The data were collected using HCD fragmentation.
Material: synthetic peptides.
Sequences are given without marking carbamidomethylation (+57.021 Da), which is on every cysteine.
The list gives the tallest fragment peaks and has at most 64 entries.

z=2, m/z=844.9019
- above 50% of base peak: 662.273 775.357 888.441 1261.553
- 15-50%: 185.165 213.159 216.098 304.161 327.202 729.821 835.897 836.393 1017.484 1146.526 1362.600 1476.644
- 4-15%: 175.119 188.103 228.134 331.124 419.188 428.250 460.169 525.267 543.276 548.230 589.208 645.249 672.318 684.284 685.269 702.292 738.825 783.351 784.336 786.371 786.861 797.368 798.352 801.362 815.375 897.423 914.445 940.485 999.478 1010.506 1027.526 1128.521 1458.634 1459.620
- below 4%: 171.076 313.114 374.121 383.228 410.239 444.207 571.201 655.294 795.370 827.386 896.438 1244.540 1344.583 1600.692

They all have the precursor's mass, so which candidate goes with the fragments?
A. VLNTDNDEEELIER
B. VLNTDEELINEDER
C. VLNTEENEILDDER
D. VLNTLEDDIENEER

Answer: B
Matched b and y ion counts: 12 for A, 22 for B, 11 for C and 10 for D.

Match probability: 0.99
Assignments: 175.119 y1 | 304.161 y2 | 419.188 y3 | 548.230 y4 | 662.273 y5 | 775.357 y6 | 888.441 y7 | 1017.484 y8 | 1146.526 y9 | 1261.553 y10 | 1362.600 y11 | 1476.644 y12 | 738.825 y12 2+ | 795.370 y13 2+ | 213.159 b2 | 327.202 b3 | 428.250 b4 | 543.276 b5 | 672.318 b6 | 801.362 b7 | 914.445 b8 | 1027.526 b9 | 645.249 y5-NH3 | 999.478 y8-H2O | 1128.521 y9-H2O | 1344.583 y11-H2O | 1458.634 y12-H2O | 1459.620 y12-NH3 | 729.821 y12-H2O 2+ | 786.861 y13-NH3 2+ | 410.239 b4-H2O | 525.267 b5-H2O | 655.294 b6-NH3 | 783.351 b7-H2O | 784.336 b7-NH3 | 896.438 b8-H2O | 897.423 b8-NH3 | 1010.506 b9-NH3 | 185.165 a2 | 835.897 precursor-H2O 2+ | 836.393 precursor-NH3 2+ | 188.103 internal NT-CO | 216.098 internal NT | 228.134 internal LN | 313.114 internal NTD-H2O | 331.124 internal NTD | 374.121 internal DEE | 444.207 internal LNTD | 460.169 internal NTDE